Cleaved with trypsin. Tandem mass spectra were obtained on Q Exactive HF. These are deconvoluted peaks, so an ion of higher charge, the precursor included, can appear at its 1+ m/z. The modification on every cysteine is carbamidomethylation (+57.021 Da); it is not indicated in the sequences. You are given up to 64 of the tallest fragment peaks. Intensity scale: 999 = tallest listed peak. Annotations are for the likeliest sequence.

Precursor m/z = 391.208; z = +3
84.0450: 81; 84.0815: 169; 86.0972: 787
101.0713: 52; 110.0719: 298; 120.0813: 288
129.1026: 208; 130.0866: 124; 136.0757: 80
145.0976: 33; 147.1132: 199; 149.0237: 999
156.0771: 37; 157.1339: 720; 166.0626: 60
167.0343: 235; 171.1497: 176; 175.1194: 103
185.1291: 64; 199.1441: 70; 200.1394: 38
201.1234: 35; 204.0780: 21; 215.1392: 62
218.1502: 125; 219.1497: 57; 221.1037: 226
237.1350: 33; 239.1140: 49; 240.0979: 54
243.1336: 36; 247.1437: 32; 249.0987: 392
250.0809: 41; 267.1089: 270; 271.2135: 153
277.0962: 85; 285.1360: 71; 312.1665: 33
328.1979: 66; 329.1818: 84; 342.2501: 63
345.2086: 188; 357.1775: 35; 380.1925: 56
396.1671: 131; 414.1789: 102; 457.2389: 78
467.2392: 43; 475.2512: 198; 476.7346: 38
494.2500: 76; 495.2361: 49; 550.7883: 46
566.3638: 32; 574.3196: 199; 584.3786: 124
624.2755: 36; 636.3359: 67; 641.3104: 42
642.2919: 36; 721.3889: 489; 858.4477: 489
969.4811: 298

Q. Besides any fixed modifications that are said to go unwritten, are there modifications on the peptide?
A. No.

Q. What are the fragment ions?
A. 84.05 [immonium E-H2O] | 84.08 [immonium K-NH3] | 86.10 [immonium L/I] | 101.07 [immonium Q] | 110.07 [immonium H] | 120.08 [immonium F] | 129.10 [y1-H2O] | 130.09 [y1-NH3] | 147.11 [y1] | 157.13 [a2] | 185.13 [b2] | 200.14 [y2-H2O] | 201.12 [y2-NH3] | 215.14 [IE-CO internal] | 218.15 [y2] | 219.15 [FV-CO internal] | 239.11 [EH-CO internal] | 243.13 [IE internal] | 247.14 [FV internal] | 249.10 [EH-H2O internal] | 267.11 [EH internal] | 285.14 [HF internal] | 328.20 [y3-H2O] | 329.18 [y3-NH3] | 357.18 [VEQ internal] | 380.19 [IEH internal] | 396.17 [EHF-H2O internal] | 414.18 [EHF internal] | 457.24 [y4-H2O] | 475.25 [y4] | 494.25 [y8^2] | 550.79 [y9^2] | 574.32 [y5] | 721.39 [y6] | 858.45 [y7] | 969.48 [y8-H2O]

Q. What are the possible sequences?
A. {"AIEHFVEQAK": "99%"}